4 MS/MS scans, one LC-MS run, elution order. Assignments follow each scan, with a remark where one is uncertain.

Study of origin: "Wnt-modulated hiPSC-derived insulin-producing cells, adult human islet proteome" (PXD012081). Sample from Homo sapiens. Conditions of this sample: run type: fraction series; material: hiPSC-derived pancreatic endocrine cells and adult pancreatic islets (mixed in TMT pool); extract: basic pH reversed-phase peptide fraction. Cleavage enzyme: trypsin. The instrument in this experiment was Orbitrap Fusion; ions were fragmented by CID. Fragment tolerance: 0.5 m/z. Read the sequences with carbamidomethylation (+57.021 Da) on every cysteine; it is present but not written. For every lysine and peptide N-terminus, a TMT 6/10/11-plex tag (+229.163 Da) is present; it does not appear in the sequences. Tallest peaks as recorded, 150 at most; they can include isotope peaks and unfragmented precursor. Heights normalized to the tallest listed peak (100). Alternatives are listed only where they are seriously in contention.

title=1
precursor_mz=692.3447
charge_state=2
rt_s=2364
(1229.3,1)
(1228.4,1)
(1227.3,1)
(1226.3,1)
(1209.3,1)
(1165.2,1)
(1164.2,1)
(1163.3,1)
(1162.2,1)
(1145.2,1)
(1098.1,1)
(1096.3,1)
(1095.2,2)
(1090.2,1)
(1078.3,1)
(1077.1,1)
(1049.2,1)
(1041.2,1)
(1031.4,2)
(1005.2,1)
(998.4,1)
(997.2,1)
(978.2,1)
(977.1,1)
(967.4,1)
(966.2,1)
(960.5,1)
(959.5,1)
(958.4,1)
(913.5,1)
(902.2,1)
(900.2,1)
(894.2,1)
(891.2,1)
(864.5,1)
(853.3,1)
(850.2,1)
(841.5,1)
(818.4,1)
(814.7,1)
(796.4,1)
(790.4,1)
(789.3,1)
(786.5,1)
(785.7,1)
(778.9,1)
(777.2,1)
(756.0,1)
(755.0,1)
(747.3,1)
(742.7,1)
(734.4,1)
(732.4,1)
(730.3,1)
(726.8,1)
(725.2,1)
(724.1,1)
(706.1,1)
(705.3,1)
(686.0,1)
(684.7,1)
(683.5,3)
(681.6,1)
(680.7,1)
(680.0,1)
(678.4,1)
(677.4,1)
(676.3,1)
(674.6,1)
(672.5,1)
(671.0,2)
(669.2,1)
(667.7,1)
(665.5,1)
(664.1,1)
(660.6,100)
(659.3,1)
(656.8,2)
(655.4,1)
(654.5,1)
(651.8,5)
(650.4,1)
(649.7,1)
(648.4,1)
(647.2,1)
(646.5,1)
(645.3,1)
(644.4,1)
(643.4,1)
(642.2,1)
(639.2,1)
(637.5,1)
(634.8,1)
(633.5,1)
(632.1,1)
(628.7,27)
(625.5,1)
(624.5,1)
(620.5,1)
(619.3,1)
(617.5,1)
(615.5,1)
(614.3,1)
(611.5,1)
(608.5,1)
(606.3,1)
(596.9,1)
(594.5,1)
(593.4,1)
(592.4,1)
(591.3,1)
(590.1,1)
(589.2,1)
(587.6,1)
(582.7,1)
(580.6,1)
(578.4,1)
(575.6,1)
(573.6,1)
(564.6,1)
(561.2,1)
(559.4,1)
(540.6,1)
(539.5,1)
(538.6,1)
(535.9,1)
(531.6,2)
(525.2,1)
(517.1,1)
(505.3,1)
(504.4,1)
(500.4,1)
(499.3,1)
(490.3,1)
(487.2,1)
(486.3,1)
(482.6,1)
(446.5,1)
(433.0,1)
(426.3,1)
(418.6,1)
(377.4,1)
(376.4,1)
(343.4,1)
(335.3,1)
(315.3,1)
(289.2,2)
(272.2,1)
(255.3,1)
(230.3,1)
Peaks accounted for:
ion	m/z
y5	660.6
precursor-H2O^2+	683.5
Assignment: LM(+15.99)M(+15.99)SELENR (prob. 0.90)
Chemical formula: C53[13C]4H99N14[15N]O20S2 | Precursor mass error: +0.8 ppm | Backbone bonds with an ion: 1 of 8 | Protein's organism: Homo sapiens | Order taken from the database: L1-S4, E5-R9

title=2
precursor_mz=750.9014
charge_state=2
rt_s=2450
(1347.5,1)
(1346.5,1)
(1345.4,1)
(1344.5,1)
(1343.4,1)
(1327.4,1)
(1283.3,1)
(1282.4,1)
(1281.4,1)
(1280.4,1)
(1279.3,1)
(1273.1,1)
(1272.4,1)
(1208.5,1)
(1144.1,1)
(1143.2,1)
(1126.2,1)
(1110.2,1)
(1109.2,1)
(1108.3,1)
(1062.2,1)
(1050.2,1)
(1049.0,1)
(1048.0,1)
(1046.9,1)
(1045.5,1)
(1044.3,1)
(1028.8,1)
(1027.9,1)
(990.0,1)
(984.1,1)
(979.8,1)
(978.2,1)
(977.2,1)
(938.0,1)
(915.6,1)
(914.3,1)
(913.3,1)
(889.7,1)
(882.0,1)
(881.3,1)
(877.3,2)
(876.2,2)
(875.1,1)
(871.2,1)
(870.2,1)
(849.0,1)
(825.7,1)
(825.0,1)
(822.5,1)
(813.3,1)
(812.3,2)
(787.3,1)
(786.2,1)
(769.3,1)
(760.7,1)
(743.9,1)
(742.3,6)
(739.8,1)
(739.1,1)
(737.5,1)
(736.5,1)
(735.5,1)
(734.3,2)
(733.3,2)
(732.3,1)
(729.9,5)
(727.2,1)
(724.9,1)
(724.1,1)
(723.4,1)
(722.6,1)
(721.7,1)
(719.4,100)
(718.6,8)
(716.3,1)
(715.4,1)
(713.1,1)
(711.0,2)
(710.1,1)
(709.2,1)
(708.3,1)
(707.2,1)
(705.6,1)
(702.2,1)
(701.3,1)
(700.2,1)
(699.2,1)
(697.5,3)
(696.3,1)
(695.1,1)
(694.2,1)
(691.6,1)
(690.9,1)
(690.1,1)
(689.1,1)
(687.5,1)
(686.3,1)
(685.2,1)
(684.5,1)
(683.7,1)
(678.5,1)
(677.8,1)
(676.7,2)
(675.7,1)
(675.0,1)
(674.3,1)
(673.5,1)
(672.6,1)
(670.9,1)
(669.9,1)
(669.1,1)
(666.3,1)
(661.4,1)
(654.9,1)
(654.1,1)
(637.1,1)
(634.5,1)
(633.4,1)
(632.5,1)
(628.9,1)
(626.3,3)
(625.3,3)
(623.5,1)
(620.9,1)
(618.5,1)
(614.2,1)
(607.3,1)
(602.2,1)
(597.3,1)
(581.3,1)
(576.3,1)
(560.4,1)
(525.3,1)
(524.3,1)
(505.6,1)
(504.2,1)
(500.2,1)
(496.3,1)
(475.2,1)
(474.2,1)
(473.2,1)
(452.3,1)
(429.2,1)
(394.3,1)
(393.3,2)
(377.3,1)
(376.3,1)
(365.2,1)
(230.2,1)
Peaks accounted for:
ion	m/z
b3 +YMT	625.3
Assignment: YMTPM(+15.99)QQK (prob. 0.90)
Chemical formula: C60[13C]8H111N13[15N]2O18S2 | Precursor mass error: +0.0 ppm | Backbone bonds with an ion: 1 of 7 | Protein's organism: Homo sapiens | Order taken from the database: Y1-T3, P4-K8

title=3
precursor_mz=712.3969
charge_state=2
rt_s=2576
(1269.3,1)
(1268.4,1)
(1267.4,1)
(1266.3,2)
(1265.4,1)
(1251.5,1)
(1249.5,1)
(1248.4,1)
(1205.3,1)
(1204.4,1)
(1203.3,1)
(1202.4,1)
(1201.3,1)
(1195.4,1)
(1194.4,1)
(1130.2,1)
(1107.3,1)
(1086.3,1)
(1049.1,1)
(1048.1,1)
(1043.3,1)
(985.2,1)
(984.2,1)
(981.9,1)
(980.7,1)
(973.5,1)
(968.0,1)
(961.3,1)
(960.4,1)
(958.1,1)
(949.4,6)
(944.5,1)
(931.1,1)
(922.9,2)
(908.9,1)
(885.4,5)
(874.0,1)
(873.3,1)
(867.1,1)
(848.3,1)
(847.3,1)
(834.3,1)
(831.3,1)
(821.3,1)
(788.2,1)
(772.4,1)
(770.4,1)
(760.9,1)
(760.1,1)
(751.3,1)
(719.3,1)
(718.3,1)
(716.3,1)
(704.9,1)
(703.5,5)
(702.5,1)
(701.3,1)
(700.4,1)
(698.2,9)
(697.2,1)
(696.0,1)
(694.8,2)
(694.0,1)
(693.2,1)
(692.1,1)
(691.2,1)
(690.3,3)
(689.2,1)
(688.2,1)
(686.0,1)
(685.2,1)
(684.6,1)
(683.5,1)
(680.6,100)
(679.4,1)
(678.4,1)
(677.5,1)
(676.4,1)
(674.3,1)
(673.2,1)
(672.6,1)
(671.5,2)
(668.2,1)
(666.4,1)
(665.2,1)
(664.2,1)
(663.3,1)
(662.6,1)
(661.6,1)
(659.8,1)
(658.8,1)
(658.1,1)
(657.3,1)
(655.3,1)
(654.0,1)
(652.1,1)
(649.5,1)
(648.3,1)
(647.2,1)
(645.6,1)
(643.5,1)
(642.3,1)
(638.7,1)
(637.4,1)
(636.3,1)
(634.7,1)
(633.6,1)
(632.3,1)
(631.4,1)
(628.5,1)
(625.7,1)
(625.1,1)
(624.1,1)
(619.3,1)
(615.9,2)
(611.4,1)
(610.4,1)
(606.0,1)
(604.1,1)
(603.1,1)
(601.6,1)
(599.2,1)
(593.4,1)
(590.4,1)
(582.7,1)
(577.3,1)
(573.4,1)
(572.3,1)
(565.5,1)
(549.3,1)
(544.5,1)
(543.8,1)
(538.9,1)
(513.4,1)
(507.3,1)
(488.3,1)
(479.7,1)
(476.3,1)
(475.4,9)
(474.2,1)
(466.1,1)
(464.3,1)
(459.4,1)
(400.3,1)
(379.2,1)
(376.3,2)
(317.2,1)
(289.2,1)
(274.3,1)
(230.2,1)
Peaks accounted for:
ion	m/z
y2 +VK	475.4
b6	949.4
precursor-H2O^2+	703.5
y2 13C	476.3
Assignment: SLM(+15.99)EQDVK (prob. 0.65) or something unlisted (prob. 0.35)

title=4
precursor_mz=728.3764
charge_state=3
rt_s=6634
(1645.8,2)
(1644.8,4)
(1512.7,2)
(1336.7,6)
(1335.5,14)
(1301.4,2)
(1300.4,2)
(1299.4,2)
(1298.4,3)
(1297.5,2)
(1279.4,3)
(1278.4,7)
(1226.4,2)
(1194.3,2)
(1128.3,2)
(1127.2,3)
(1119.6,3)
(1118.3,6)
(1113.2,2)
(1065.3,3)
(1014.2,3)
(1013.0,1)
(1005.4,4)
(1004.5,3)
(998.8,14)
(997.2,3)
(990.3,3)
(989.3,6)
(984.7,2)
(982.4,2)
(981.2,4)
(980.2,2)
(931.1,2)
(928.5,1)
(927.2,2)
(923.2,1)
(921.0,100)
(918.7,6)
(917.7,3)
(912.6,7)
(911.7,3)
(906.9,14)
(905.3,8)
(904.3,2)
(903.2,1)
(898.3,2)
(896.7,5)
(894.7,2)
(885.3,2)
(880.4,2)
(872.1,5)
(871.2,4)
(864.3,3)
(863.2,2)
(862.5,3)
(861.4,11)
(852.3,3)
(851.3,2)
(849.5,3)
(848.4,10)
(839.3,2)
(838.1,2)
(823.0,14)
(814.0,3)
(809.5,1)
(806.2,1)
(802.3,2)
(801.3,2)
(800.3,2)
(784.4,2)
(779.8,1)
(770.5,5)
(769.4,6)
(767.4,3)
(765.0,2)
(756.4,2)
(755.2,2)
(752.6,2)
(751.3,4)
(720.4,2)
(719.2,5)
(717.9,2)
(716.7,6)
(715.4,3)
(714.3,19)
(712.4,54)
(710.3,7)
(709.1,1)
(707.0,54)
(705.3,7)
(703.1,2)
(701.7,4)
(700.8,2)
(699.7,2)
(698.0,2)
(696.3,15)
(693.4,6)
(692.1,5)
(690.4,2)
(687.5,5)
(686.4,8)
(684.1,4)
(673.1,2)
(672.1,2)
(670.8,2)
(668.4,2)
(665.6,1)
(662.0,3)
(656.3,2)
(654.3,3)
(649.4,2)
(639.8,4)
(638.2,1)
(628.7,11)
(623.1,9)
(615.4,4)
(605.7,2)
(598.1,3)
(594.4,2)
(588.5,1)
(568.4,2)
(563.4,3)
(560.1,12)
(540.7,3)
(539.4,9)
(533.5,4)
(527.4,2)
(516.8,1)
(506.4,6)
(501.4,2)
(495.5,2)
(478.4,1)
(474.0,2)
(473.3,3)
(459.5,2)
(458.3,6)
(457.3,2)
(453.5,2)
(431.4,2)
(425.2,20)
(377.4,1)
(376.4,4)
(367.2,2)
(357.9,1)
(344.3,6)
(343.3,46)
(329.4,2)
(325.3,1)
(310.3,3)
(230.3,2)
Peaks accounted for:
ion	m/z
y3 +PAR	343.3
y6 +DPV	654.3
y7 +P	751.3
y8 +P	848.4
y9 +G	905.3
b5	714.3
b6 +F	861.4
b9^2+ +QEC	639.8
b10 +G	1335.5
b11^2+ +P	716.7
b13^2+ +PD	823.0
b15^2+ +PV	921.0
b5-H2O	696.3
a5	686.4
y8^2+ or y4-NH3	425.2
b5 13C	715.4
y8 13C	849.5
b6 13C	862.5
b10 13C	1336.7
Assignment: VSAQVFQECGPPDPVPAR (prob. 0.99)
Chemical formula: C93[13C]4H152N25[15N]O29S | Precursor mass error: +1.4 ppm | Backbone bonds with an ion: 8 of 17 | Protein's organism: Homo sapiens | Order taken from the database: V1-V5, Q7-C9, P14-V15, P16-R18